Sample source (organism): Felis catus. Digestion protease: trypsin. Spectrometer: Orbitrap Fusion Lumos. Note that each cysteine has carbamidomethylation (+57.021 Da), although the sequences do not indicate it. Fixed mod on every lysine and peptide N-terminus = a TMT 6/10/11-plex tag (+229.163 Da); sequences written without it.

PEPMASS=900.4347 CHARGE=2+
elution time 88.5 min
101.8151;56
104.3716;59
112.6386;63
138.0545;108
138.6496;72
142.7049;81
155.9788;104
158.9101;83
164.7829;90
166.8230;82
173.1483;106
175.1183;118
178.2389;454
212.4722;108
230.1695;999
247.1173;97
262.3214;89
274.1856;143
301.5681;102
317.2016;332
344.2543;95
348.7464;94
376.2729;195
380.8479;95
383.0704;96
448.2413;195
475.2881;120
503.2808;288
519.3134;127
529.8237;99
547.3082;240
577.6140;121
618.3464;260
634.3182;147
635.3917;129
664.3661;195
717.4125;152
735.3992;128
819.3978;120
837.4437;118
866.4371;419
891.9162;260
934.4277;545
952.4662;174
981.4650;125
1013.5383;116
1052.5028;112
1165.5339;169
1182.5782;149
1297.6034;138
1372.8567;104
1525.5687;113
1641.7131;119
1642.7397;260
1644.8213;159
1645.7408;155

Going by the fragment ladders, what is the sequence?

Precursor at m/z 900.4347 and 2+, hence neutral mass 1798.855 Da.

y series | from C-terminus | start H2O + H+ (19.018):
y1 376.2729: +357.2551 = K(+229.16)
y3 664.3661: +288.0932 = a gap, perhaps C(+57.02) + Q
y4 735.3992: +71.0331 = A
y5 866.4371: +131.0379 = M
y6 981.4650: +115.0279 = D
y7 1052.5028: +71.0378 = A
y9 1297.6034: +245.1006 = a gap, perhaps M + N
End of the y ladder to MH+: 502.26 = a gap, perhaps C(+57.02) + L/I, or S + W, after taking off the terminal +229.16

b series, reading in from the N-terminus, initial value a proton (1.007):
b1 317.2016: +316.1943 = S with the terminal +229.16
b2 503.2808: +186.0792 = W
b3 634.3182: +131.0374 = M
b5 819.3978: +185.0796 = a gap, perhaps A + N, or G + Q
b6 934.4277: +115.0299 = D

Across the two ladders, b 634.3182 to the complement of y 1052.5028: 114.05 = N

What the steps support is SWMNADMA<gap 288.0932>K; they leave the rest open.

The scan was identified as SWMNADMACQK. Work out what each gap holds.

288.0932 Da is C[+57.0215]Q, whose residues add up to 288.089.
Its calculated mass is 1798.857 Da, and the precursor gives 1798.855.

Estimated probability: 0.99
Peak identities:
| m/z | ion |
|---|---|
| 230.1695 | intact tag |
| 317.2016 | b1 |
| 376.2729 | y1 |
| 475.2881 | a2 |
| 503.2808 | b2 |
| 634.3182 | b3 |
| 664.3661 | y3 |
| 735.3992 | y4 |
| 819.3978 | b5 |
| 866.4371 | y5 |
| 891.9162 | precursor-17^2 |
| 934.4277 | b6 |
| 981.4650 | y6 |
| 1052.5028 | y7 |
| 1297.6034 | y9 |